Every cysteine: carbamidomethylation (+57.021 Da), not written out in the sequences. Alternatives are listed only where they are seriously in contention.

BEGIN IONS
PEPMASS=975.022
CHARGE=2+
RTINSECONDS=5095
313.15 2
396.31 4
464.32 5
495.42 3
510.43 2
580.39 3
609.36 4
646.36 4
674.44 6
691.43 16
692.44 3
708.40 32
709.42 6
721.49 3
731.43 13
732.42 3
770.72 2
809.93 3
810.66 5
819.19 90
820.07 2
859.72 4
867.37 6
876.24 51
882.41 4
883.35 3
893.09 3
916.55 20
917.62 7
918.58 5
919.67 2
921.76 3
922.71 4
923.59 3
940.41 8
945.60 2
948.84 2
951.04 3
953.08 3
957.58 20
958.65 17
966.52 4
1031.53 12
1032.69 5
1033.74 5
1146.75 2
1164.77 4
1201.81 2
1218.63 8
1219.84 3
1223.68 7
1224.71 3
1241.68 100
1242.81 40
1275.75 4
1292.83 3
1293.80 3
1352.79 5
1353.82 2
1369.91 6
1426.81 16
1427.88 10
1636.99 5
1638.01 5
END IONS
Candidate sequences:
  VVNPLGQPIDGQGPIN(deam)TTK | fairly high
Mods: deamidation on N16
Calculated monoisotopic mass: 1948.0266 Da
Species: Staphylococcus aureus
Fragment annotation:
464.32,y4
674.44,y6
731.43,y7
916.55,y9
1031.53,y10
1241.68,y12
1426.81,y14
1636.99,y16
819.19,y16 2+
876.24,y17 2+
313.15,b3
580.39,b6
708.40,b7
918.58,b9
1033.74,b10
1218.63,b12
1275.75,b13
1223.68,y12-H2O
1352.79,y13-NH3
691.43,b7-NH3
1201.81,b12-NH3
495.42,a5
692.44,b7-NH3 13C
709.42,b7 13C
732.42,y7 13C
917.62,y9 13C
919.67,b9 13C
1032.69,y10 13C
1242.81,y12 13C
1353.82,y13-NH3 13C
1427.88,y14 13C
1638.01,y16 13C

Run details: Sample origin: Staphylococcus aureus subsp. aureus str. Newman. Conditions of this sample: strain: Newman; material: cells; medium: chemically defined medium without methionine; treatment: methionine addition after methionine deprivation; dose: 10 mM methionine; time: 240 min after methionine addition; method: Orbitrap Elite, label-free. The sample was digested using trypsin. For these spectra the fragmentation method was CID. Fragment m/z values are accurate only to about 0.5.